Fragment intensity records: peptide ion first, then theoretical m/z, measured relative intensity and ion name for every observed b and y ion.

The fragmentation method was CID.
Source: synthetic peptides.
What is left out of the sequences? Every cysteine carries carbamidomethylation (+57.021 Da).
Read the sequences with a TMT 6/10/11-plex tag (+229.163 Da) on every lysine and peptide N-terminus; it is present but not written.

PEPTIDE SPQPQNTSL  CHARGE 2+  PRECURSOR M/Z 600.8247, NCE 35
219.1339 = 5 "y2"
317.2022 = 10 "b1"
320.1816 = 6 "y3"
434.2245 = 6 "y4"
542.3136 = 100 "b3"
562.2831 = 1 "y5"
659.3359 = 86 "y6"
767.4249 = 13 "b5"
881.4678 = 15 "b6"
884.4472 = 10 "y8"
982.5155 = 14 "b7"

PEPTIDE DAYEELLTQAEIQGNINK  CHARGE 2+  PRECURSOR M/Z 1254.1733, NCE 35
376.2757 = 6 "y1"
416.2343 = 8 "b2"
490.3187 = 16 "y2"
579.2976 = 17 "b3"
603.4027 = 9 "y3"
708.3402 = 32 "b4"
717.4457 = 8 "y4"
774.4671 = 46 "y5"
837.3828 = 72 "b5"
902.5257 = 40 "y6"
950.4669 = 95 "b6"
1015.6097 = 43 "y7"
1063.5509 = 100 "b7"
1144.6523 = 44 "y8"
1164.5986 = 39 "b8"
1215.6895 = 67 "y9"
1292.6571 = 31 "b9"
1343.7480 = 32 "y10"
1363.6943 = 32 "b10"
1444.7958 = 77 "y11"
1492.7368 = 43 "b11"
1557.8798 = 38 "y12"
1605.8209 = 29 "b12"
1670.9639 = 20 "y13"
1733.8795 = 18 "b13"
1790.9010 = 3 "b14"
1800.0065 = 12 "y14"
1904.9438 = 6 "b15"
1929.0491 = 6 "y15"

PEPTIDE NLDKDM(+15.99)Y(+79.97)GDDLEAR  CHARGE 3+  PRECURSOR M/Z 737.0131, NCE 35
246.1561 = 30 "y2"
344.2131 = 8 "b1"
375.1987 = 4 "y3"
457.2972 = 6 "b2"
465.2946 = 10 "b4 2+"
488.2827 = 53 "y4"
509.6975 = 4 "y8 2+"
522.8081 = 100 "b5 2+"
572.3242 = 63 "b3"
596.3258 = 5 "b6 2+"
603.3097 = 34 "y5"
717.8406 = 13 "b7 2+"
718.3366 = 5 "y6"
746.3514 = 1 "b8 2+"
775.3581 = 3 "y7"
803.8649 = 42 "b9 2+"
819.3576 = 56 "y11 2+"
861.3784 = 75 "b10 2+"
876.8711 = 9 "y12 2+"
917.9203 = 7 "b11 2+"
933.4131 = 18 "y13 2+"
982.4417 = 91 "b12 2+"
1018.3878 = 23 "y8"
1044.6090 = 6 "b5"
1165.4231 = 20 "y9"
1280.4501 = 2 "y10"

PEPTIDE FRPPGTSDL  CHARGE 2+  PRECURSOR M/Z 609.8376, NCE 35
377.2386 = 2 "b1"
435.2086 = 2 "y4"
443.2608 = 1 "b6 2+"
486.7769 = 3 "b7 2+"
492.2300 = 1 "y5"
533.3397 = 5 "b2"
544.2903 = 100 "b8 2+"
589.2828 = 2 "y6"
686.3356 = 9 "y7"
842.4366 = 2 "y8"

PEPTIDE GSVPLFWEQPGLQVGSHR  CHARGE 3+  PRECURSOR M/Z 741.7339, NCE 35
312.1779 = 2 "y2"
374.2237 = 2 "b2"
399.2099 = 4 "y3"
427.2356 = 4 "y8 2+"
456.2314 = 18 "y4"
473.2921 = 22 "b3"
555.2997 = 15 "y5"
683.4290 = 49 "b5"
697.3522 = 6 "y12 2+"
796.4424 = 6 "y7"
830.4974 = 81 "b6"
853.4639 = 11 "y8"
875.9548 = 2 "y15 2+"
950.5167 = 100 "y9"
1016.5767 = 21 "b7"
1025.0414 = 6 "b17 2+"
1078.5752 = 14 "y10"
1145.6193 = 18 "b8"
1207.6178 = 7 "y11"
1273.6779 = 28 "b9"
1393.6971 = 2 "y12"

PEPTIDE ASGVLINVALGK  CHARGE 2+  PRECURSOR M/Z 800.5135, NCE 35
301.2073 = 14 "b1"
376.2757 = 24 "y1"
388.2393 = 13 "b2"
415.7685 = 2 "y6 2+"
433.2972 = 72 "y2"
445.2608 = 35 "b3"
544.3292 = 62 "b4"
546.3813 = 51 "y3"
617.4184 = 89 "y4"
657.4133 = 99 "b5"
716.4868 = 31 "y5"
770.4974 = 76 "b6"
830.5297 = 100 "y6"
884.5403 = 46 "b7"
943.6138 = 59 "y7"
983.6087 = 61 "b8"
1054.6458 = 47 "b9"
1056.6979 = 75 "y8"
1155.7662 = 12 "y9"
1167.7299 = 47 "b10"
1212.7877 = 21 "y10"
1224.7513 = 15 "b11"
1299.8197 = 36 "y11"

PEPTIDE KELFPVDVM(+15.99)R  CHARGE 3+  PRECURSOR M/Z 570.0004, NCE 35
358.7390 = 14 "b2 2+"
415.2810 = 14 "b3 2+"
421.2228 = 19 "y3"
488.8152 = 19 "b4 2+"
644.3893 = 100 "b7 2+"
693.9235 = 10 "b8 2+"
732.3709 = 10 "y6"